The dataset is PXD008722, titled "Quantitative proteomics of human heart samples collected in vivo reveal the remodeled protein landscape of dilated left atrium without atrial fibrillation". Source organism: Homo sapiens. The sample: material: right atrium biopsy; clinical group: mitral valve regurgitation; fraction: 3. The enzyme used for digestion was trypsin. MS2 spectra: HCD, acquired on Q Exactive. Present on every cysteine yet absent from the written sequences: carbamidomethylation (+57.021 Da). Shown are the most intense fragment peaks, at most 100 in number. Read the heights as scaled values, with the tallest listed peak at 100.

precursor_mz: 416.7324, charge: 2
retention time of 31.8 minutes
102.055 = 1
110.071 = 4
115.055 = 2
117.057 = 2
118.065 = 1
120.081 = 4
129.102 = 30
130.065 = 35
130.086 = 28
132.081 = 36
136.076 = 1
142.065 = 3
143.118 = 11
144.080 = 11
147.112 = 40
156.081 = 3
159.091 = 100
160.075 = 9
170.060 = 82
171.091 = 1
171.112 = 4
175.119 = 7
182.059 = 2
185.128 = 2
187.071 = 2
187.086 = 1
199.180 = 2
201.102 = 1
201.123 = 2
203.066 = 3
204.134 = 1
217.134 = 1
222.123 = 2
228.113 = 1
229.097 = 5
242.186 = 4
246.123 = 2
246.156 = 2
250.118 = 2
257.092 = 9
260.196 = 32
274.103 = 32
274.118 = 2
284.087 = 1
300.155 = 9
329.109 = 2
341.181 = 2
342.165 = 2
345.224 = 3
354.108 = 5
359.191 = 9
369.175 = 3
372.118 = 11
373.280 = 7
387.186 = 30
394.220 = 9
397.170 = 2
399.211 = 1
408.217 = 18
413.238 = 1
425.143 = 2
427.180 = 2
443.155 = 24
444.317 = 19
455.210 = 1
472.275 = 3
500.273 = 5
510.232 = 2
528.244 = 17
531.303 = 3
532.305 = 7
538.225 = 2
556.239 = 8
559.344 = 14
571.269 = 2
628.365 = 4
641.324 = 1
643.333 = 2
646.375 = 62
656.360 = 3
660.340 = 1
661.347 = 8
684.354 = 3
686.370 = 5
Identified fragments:
147.112,y1 +K
260.196,y2 +I
373.280,y3 +L
444.317,y4 +A
559.344,y5 +D
646.375,y6 +S
274.118,b2 +WS
129.102,y1-18
130.086,y1-17
242.186,y2-18
628.365,y6-18
246.123,a2
408.217,parent-17^2
274.103,int SDA
300.155,int DAL
387.186,int SDAL
413.238,int DALI
159.091,immonium W
Putative IDs: {"WSDALIK": "99%"}
Calculated monoisotopic mass: 831.4491 Da; Precursor mass error: +1.4 ppm; Intensity explained: 51%; Bonds covered: 6 of 6; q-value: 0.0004; Protein's organism: Homo sapiens; Precursor neutral mass: 831.450 Da; Residues the ladder does not order: none